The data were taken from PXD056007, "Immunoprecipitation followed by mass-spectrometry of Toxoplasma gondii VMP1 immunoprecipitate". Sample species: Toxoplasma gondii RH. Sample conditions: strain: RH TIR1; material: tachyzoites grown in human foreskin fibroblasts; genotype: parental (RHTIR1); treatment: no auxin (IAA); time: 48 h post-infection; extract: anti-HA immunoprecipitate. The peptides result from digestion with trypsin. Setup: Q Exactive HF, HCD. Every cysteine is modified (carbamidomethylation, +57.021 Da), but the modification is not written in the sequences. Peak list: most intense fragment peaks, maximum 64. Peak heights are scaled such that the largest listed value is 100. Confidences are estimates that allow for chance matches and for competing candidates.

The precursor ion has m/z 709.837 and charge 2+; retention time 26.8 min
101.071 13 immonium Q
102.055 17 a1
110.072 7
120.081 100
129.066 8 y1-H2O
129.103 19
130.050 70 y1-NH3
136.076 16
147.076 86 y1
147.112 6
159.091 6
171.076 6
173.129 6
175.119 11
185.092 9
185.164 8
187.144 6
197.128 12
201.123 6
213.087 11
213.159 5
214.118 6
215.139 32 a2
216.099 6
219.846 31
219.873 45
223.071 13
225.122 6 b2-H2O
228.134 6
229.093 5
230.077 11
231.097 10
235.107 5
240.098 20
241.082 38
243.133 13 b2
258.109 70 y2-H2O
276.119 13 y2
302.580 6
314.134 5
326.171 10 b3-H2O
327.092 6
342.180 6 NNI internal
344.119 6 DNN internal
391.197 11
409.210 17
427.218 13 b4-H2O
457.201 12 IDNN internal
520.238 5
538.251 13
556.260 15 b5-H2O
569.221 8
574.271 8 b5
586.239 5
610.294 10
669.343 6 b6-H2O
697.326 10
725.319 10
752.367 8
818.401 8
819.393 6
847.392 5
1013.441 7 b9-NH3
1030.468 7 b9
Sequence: ELTTEIDNNIEQ
ID confidence: fairly high, 90%
Runners-up: none
Molecular formula: C58H95N15O26; Theoretical neutral mass: 1417.6573 Da; Intensity explained: 43%; Organism: Homo sapiens; Measured neutral mass: 1417.659 Da; Specificity: one end was not made by the enzyme; Residues the ladder does not order: E1-L2, T3-E5, I6-N9